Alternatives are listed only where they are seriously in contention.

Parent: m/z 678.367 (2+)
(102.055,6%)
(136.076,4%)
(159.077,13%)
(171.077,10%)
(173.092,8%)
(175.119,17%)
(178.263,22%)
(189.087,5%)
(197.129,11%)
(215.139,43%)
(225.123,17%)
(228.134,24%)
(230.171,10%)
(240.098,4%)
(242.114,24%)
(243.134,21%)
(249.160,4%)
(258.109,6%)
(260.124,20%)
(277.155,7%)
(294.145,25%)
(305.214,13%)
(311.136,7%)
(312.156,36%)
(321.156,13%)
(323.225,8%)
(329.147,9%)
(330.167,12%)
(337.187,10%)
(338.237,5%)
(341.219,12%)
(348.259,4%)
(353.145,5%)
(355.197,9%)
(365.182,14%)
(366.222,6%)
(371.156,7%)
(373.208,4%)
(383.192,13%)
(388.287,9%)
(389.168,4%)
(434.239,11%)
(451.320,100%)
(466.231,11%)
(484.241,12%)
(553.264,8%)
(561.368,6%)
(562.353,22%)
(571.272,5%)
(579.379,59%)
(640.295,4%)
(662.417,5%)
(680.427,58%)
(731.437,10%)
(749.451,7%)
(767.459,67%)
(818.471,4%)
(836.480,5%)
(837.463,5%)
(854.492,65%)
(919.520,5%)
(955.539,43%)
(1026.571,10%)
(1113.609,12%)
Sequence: ELSATSSTQK[TMTpro] (high, 90%)
Modified residues: a TMTpro tag on K10
Formula: C50[13C]7H99N13[15N]2O22
Monoisotopic mass: 1354.7265 Da
Share of listed intensity explained: 70%
Cleavages seen: 8 of 9
From protein: Titin (Ttn, A2ASS6)
Organism: Mus musculus
Measured neutral mass: 1354.719 Da
Fragment matches: 102.055 -> a1; 159.077 -> int SA; 171.077 -> int TS-H2O; 173.092 -> int AT; 189.087 -> int TS; 215.139 -> a2; 225.123 -> b2-H2O; 242.114 -> int SAT-H2O; 243.134 -> b2; 260.124 -> int SAT; 305.214 -> cleaved tag; 312.156 -> b3-H2O; 330.167 -> b3; 373.208 -> int LSAT; 383.192 -> b4-H2O; 451.320 -> y1; 484.241 -> b5-H2O; 561.368 -> y2-H2O; 562.353 -> y2-NH3; 571.272 -> b6-H2O; 579.379 -> y2; 662.417 -> y3-H2O; 680.427 -> y3; 749.451 -> y4-H2O; 767.459 -> y4; 836.480 -> y5-H2O; 837.463 -> y5-NH3; 854.492 -> y5; 955.539 -> y6; 1026.571 -> y7; 1113.609 -> y8

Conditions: Species of origin: Mus musculus. Experimental condition: material: heart. Proteolysis was carried out with trypsin. The instrument was Orbitrap Fusion Lumos, and the fragmentation method was HCD.